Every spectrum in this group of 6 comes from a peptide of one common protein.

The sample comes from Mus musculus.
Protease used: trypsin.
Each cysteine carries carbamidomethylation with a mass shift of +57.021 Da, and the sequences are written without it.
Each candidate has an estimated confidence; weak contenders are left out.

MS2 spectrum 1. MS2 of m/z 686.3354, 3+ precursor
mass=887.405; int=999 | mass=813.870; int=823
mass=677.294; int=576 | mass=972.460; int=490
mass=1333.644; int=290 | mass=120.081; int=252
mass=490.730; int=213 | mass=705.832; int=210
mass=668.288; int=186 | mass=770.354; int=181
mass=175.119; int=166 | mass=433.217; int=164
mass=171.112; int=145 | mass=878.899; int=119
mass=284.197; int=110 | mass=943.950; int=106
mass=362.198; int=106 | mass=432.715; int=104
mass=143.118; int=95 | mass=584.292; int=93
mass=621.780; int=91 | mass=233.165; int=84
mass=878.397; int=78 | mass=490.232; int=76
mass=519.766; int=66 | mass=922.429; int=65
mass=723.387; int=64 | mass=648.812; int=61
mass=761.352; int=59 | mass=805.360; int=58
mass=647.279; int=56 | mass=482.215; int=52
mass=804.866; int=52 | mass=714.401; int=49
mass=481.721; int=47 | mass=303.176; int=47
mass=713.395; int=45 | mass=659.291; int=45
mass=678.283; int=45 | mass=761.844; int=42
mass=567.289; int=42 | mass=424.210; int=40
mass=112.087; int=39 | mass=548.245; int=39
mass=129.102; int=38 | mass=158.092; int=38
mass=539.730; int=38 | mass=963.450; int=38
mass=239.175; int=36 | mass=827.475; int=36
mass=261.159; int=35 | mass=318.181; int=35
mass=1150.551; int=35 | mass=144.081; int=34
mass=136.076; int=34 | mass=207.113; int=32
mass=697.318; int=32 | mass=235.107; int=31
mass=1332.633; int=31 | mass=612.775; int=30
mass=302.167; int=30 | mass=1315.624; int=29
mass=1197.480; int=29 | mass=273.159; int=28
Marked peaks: 175.12 = y1 | 567.29 = y5 | 723.39 = y6 | 362.20 = y6^2 | 519.77 = y9^2 | 584.29 = y10^2 | 648.81 = y11^2 | 705.83 = y12^2 | 770.35 = y13^2 | 813.87 = y14^2 | 887.41 = y15^2 | 943.95 = y16^2 | 972.46 = y17^2 | 171.11 = b2 | 284.20 = b3 | 158.09 = y1-17 | 922.43 = y8-17 | 1150.55 = y10-17 | 697.32 = y12-17^2 | 761.35 = y13-18^2 | 761.84 = y13-17^2 | 804.87 = y14-18^2 | 805.36 = y14-17^2 | 878.40 = y15-18^2 | 878.90 = y15-17^2 | 963.45 = y17-18^2 | 143.12 = a2 | 207.11 = internal FS-28 | 233.17 = internal IF-28 | 235.11 = internal FS | 261.16 = internal IF | 318.18 = internal GIF | 112.09 = imm(R-17) | 120.08 = imm(F) | 136.08 = imm(Y)
Proposed peptide: IGIFSENEEVTDRAYTGR
Confidence in the match: near certain

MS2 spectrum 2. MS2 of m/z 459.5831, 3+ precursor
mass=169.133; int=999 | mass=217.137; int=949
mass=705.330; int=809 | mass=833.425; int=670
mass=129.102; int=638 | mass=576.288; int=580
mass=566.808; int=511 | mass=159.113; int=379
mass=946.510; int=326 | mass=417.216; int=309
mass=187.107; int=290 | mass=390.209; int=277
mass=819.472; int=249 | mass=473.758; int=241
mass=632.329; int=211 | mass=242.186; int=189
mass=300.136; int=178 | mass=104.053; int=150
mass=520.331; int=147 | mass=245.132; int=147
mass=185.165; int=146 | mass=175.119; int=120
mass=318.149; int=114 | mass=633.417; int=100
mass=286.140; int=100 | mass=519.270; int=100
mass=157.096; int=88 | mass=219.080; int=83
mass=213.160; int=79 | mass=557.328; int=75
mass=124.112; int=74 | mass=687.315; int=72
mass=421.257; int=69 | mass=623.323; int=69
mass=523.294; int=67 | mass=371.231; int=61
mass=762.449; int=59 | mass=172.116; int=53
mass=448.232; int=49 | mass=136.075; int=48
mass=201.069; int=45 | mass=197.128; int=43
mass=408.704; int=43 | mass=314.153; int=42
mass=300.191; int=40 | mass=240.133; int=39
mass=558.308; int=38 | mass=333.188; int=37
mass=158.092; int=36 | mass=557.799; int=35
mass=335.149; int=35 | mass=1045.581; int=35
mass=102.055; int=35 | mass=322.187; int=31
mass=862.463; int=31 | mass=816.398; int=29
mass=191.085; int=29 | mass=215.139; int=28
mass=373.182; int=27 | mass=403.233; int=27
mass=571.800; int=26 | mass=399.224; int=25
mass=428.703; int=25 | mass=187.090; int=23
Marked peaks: 175.12 = y1 | 333.19 = y3 | 390.21 = y4 | 576.29 = y5 | 705.33 = y6 | 833.43 = y7 | 417.22 = y7^2 | 946.51 = y8 | 473.76 = y8^2 | 1045.58 = y9 | 523.29 = y9^2 | 566.81 = y10^2 | 632.33 = y11^2 | 245.13 = b2 | 158.09 = y1-17 | 373.18 = y4-17 | 687.32 = y6-18 | 816.40 = y7-17 | 408.70 = y7-17^2 | 557.80 = y10-18^2 | 623.32 = y11-18^2 | 314.15 = b3-18 | 217.14 = a2 | 159.11 = internal SV-28 | 185.17 = internal VI-28 | 187.11 = internal SV | 191.09 = internal MS-28 | 201.07 = internal MS-18 | 213.16 = internal VI | 219.08 = internal MS | 242.19 = internal IK | 300.14 = internal MSV-18 | 300.19 = internal SVI | 318.15 = internal MSV | 371.23 = internal IKE | 102.06 = imm(E) | 104.05 = imm(M)
Proposed peptide: IMSVIKEWGTGR
Confidence in the match: near certain
Probable second peptide in the scan: VGEIVVFR, 2+, precursor 459.77. Ions: 157.10 = b2 | 286.14 = b3 | 322.19 = y2 | 399.22 = b4 | 421.26 = y3 | 762.45 = y6 | 819.47 = y7

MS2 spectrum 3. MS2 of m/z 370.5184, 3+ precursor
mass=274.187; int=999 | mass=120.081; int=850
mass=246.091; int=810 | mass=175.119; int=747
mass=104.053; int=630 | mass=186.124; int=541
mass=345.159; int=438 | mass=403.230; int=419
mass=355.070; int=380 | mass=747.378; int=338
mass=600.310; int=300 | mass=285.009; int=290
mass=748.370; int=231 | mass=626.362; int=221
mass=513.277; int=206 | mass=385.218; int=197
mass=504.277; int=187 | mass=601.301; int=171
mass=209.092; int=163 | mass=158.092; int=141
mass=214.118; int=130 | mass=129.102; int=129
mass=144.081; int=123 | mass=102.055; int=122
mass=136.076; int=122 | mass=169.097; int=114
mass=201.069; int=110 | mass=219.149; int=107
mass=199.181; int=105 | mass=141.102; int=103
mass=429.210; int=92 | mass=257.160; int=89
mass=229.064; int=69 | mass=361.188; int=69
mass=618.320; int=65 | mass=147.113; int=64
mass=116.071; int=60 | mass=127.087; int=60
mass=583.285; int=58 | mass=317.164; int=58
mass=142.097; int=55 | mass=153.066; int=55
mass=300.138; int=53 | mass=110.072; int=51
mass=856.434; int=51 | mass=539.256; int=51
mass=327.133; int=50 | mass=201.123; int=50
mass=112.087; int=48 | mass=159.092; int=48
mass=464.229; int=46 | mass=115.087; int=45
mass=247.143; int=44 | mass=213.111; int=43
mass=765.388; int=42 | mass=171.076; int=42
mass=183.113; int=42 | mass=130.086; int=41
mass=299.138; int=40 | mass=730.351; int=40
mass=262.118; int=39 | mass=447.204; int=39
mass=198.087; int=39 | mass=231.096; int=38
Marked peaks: 175.12 = y1 | 274.19 = y2 | 403.23 = y3 | 504.28 = y4 | 618.32 = y5 | 765.39 = y6 | 246.09 = b2 | 345.16 = b3 | 158.09 = y1-17 | 257.16 = y2-17 | 385.22 = y3-18 | 600.31 = y5-18 | 747.38 = y6-18 | 229.06 = b2-17 | 317.16 = a3 | 186.12 = internal NV-28 | 214.12 = internal NV | 219.15 = internal VF-28 | 231.10 = internal TE | 247.14 = internal VF | 262.12 = internal FN | 361.19 = internal NVF | 102.06 = imm(E) | 104.05 = imm(M) | 112.09 = imm(R-17) | 120.08 = imm(F)
Proposed peptide: MNVFNTEVR
Confidence in the match: near certain

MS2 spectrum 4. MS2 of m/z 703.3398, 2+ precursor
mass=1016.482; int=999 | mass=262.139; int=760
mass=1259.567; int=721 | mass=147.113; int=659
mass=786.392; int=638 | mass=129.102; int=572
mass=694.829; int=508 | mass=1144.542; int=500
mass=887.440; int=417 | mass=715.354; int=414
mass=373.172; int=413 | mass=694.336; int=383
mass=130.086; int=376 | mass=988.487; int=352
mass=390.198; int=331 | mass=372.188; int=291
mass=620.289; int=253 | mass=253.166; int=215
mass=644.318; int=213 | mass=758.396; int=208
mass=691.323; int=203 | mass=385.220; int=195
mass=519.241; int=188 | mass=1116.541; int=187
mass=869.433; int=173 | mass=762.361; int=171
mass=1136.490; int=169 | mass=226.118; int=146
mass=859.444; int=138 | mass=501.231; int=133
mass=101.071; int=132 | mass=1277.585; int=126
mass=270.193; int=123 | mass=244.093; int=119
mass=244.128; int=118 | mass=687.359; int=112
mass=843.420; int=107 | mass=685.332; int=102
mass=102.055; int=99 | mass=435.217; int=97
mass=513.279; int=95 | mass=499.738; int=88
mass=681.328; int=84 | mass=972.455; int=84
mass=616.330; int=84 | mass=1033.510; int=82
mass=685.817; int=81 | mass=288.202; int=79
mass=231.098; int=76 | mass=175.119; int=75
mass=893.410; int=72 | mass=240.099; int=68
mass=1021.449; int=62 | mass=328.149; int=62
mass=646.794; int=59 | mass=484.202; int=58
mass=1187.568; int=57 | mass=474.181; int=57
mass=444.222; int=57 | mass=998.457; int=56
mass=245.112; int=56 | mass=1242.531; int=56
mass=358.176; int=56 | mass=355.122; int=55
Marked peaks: 147.11 = y1 | 262.14 = y2 | 390.20 = y3 | 519.24 = y4 | 620.29 = y5 | 691.32 = y6 | 762.36 = y7 | 893.41 = y8 | 1136.49 = y10 | 646.79 = y11^2 | 270.19 = b2 | 385.22 = b3 | 513.28 = b4 | 644.32 = b5 | 715.35 = b6 | 786.39 = b7 | 887.44 = b8 | 444.22 = b8^2 | 1016.48 = b9 | 1144.54 = b10 | 1259.57 = b11 | 129.10 = y1-18 | 130.09 = y1-17 | 244.13 = y2-18 | 245.11 = y2-17 | 372.19 = y3-18 | 373.17 = y3-17 | 501.23 = y4-18 | 253.17 = b2-17 | 869.43 = b8-18 | 435.22 = b8-18^2 | 499.74 = b9-18^2 | 1242.53 = b11-17 | 687.36 = a6 | 758.40 = a7 | 859.44 = a8 | 988.49 = a9 | 1116.54 = a10 | 694.34 = p-18^2 | 694.83 = p-17^2 | 231.10 = internal TE | 244.09 = internal DQ | 474.18 = internal TEQD | 101.07 = imm(Q) | 102.06 = imm(E)
Proposed peptide: IRDQMAATEQDK
Confidence in the match: near certain

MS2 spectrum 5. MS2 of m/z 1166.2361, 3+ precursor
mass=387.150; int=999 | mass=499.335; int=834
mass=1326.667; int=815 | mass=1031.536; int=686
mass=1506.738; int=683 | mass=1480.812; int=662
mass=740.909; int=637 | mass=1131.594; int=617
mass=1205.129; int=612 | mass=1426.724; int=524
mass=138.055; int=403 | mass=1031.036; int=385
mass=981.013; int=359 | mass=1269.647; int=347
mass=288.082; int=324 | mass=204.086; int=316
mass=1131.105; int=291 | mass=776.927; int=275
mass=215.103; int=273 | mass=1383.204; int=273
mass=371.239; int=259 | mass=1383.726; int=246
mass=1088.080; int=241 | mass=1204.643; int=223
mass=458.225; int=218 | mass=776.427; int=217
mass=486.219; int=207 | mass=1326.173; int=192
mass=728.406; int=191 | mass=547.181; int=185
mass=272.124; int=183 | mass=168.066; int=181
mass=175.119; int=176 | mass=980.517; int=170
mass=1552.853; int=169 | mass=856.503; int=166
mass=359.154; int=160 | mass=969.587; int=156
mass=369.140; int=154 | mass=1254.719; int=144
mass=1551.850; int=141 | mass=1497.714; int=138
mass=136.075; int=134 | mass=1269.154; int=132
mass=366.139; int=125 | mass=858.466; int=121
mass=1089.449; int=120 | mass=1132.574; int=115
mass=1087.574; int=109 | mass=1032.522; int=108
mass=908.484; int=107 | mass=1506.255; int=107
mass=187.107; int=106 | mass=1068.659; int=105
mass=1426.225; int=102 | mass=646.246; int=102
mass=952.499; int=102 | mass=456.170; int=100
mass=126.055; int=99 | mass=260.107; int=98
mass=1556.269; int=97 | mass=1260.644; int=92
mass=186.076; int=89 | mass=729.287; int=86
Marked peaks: 175.12 = y1 | 371.24 = y3 | 499.34 = y4 | 728.41 = y6 | 856.50 = y7 | 969.59 = y8 | 1068.66 = y9 | 1254.72 = y11 | 1480.81 = y13 | 740.91 = y13^2 | 1551.85 = y14 | 776.43 = y14^2 | 908.48 = y16^2 | 980.52 = y18^2 | 1031.04 = y19^2 | 1087.57 = y20^2 | 1131.11 = y21^2 | 1204.64 = y22^2 | 1269.15 = y23^2 | 1326.17 = y24^2 | 1426.23 = y26^2 | 1506.26 = y27^2 | 215.10 = b2 | 272.12 = b3 | 387.15 = b4 | 486.22 = b5 | 646.25 = b6 | 1089.45 = b10 | 1260.64 = y23-17^2 | 1497.71 = y27-17^2 | 369.14 = b4-18 | 187.11 = a2 | 359.15 = a4 | 458.23 = a5 | 260.11 = internal VC | 288.08 = internal DGD | 136.08 = imm(Y) | 776.93 = y14^2+i | 981.01 = y18^2+i | 1031.54 = y19^2+i | 1088.08 = y20^2+i | 1269.65 = y23^2+i | 1552.85 = y14+i
Proposed peptide: VDGDVCSLNEFSITGSTYAPEGEVLKNDKPVR
Confidence in the match: near certain

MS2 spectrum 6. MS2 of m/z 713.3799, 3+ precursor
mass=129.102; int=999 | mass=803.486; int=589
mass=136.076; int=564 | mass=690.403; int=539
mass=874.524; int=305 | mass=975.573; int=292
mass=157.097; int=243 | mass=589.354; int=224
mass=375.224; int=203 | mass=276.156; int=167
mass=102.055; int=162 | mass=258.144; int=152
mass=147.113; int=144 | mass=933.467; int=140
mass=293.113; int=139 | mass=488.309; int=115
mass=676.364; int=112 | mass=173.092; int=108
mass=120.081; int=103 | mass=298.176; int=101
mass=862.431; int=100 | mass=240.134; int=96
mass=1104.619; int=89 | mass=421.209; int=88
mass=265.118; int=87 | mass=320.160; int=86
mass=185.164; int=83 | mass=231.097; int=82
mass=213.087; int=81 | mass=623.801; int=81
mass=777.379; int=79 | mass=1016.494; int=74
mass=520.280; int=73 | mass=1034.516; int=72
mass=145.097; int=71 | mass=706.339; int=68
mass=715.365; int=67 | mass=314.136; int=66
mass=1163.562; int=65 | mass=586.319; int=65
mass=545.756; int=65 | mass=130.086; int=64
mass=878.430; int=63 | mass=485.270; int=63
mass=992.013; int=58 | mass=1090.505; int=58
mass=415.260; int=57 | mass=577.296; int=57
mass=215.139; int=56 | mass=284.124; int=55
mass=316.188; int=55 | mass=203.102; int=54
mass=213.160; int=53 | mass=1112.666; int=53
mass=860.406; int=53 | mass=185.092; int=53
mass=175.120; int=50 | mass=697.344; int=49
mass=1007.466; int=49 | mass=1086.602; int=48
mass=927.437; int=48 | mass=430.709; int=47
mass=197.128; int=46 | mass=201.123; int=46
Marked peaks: 147.11 = y1 | 276.16 = y2 | 375.22 = y3 | 488.31 = y4 | 589.35 = y5 | 690.40 = y6 | 803.49 = y7 | 874.52 = y8 | 975.57 = y9 | 1104.62 = y10 | 157.10 = b2 | 320.16 = b3 | 577.30 = b5 | 676.36 = b6 | 862.43 = b8 | 933.47 = b9 | 1034.52 = b10 | 1163.56 = b11 | 130.09 = y1-17 | 258.14 = y2-18 | 1086.60 = y10-18 | 623.80 = b12-18^2 | 129.10 = a2 | 145.10 = internal AT-28 | 173.09 = internal AT | 185.09 = internal TT-18 | 185.16 = internal LV-28 | 197.13 = internal LT-18 | 203.10 = internal TT | 213.09 = internal TE-18 | 213.16 = internal LV | 215.14 = internal LT | 231.10 = internal TE | 265.12 = internal YE-28 | 293.11 = internal YE | 298.18 = internal LTT-18 | 316.19 = internal LTT | 421.21 = internal YEK | 520.28 = internal VYEK | 102.06 = imm(E) | 136.08 = imm(Y)
Proposed peptide: GVYEKVGEATETALTTLVEK
Confidence in the match: near certain

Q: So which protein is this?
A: Sarcoplasmic/endoplasmic reticulum calcium ATPase 1 (Atp2a1, Q8R429).

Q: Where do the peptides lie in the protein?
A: IRDQMAATEQDK (235-246), VDGDVCSLNEFSITGSTYAPEGEVLKNDKPVR (372-403), GVYEKVGEATETALTTLVEK (432-451), MNVFNTEVR (452-460), IMSVIKEWGTGR (545-556), IGIFSENEEVTDRAYTGR (639-656).

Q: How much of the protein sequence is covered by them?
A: Coverage: 103 of 994 residues, 10%.